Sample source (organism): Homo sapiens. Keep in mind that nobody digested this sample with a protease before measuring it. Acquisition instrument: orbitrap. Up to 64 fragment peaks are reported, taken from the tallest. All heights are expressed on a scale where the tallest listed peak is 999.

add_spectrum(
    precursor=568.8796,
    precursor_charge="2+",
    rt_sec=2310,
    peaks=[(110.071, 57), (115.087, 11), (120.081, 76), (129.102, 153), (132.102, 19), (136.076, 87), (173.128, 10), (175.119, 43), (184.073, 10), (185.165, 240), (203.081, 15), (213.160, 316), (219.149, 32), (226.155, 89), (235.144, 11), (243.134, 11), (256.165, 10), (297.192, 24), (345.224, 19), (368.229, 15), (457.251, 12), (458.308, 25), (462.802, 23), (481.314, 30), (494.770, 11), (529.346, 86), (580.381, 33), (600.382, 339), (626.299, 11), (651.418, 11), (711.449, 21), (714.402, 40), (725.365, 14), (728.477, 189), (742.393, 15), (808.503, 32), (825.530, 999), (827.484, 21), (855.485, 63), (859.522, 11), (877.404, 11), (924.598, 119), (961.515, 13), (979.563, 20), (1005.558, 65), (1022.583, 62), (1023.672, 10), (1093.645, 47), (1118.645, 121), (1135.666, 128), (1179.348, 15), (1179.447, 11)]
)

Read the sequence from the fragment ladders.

The 2+ precursor at m/z 568.8796 corresponds to a neutral mass of 1135.745 Da.

y ions, from the C-terminus, starting at water plus a proton (19.018):
y1 175.119: +156.101 = R
y3 345.224: +170.105 = a gap that may be A + V, or G + L/I (this step gives no order)
y4 458.308: +113.084 = L/I
y5 529.346: +71.038 = A
y6 600.382: +71.036 = A
y7 728.477: +128.095 = K
y8 825.530: +97.053 = P
y9 924.598: +99.068 = V
y10 1023.672: +99.074 = V
Mass difference, last y ion to MH+: 113.08 = L/I

Putting the steps together: LVVPKAAL<gap 170.105>R. This is not a full sequence. Mass does not tell L from I, so L stands for either.

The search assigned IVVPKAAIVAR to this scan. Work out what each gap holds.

- VA: calculated 170.106, observed 170.105
Total: 1135.744 Da calculated, 1135.745 Da from the precursor.

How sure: confident, 99%
What each peak is: 175.119 = y1 | 345.224 = y3 | 458.308 = y4 | 529.346 = y5 | 600.382 = y6 | 728.477 = y7 | 825.530 = y8 | 924.598 = y9 | 462.802 = y9++ | 1023.672 = y10 | 213.160 = b2 | 711.449 = y7-NH3 | 808.503 = y8-NH3 | 185.165 = a2 | 226.155 = internal PK | 256.165 = internal AAI | 297.192 = internal PKA | 368.229 = internal PKAA | 481.314 = internal PKAAI | 580.381 = internal PKAAIV